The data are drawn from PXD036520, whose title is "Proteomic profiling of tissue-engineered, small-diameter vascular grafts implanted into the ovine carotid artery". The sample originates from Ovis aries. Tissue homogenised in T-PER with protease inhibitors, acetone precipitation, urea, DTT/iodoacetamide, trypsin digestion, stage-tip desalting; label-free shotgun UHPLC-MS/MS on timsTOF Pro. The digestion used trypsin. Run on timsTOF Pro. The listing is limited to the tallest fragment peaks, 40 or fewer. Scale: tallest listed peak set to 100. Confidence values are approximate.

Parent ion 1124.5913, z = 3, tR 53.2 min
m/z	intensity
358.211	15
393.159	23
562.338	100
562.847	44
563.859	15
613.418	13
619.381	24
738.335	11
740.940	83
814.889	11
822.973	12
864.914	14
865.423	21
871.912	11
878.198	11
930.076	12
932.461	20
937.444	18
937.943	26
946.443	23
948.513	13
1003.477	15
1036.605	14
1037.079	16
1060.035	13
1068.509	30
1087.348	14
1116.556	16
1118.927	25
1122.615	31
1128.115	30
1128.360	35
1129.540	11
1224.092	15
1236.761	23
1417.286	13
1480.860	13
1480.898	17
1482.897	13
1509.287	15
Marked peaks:
| m/z | ion |
|---|---|
| 562.34 | y11(2+) |
| 1236.76 | y12 +L |
| 1480.86 | y14 +PF |
| 740.94 | y14(2+) |
| 393.16 | b3 +MNF |
| 1129.54 | b9 |
| 864.91 | b15(2+) |
| 946.44 | b16(2+) +Y |
| 1068.51 | b18(2+) +PF |
| 1224.09 | b21(2+) +LPT |
| 937.44 | b16-H2O(2+) |
| 937.94 | b16-NH3(2+) |
| 1116.56 | b19-NH3(2+) |
| 1118.93 | parent-NH3(3+) |
| 358.21 | internal PFL |
| 865.42 | b15(2+) iso1 |
Top hit: MNFFTLDFLGDPTKTYPFLPTVVDGVVLPK
Estimated probability: 60%
Observed mass: 3370.752 Da